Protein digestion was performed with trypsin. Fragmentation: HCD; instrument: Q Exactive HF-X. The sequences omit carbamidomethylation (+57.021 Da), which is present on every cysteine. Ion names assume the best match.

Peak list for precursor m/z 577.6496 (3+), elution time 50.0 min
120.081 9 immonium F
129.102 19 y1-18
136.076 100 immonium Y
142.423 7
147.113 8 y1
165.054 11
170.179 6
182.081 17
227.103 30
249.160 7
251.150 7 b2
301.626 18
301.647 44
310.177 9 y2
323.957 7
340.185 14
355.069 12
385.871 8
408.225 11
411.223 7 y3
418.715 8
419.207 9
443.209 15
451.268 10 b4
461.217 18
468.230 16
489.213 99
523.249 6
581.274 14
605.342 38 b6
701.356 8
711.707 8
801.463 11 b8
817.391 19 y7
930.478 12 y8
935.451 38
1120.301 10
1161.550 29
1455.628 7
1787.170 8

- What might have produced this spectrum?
  1. LHLSPGPVLGAMFTYK - high

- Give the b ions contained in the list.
  b2, b4, b6 and b8.

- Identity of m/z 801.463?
  m/z 801.463 is identified as b8, representing the first 8 residues (LHLSPGPV), charge 1+.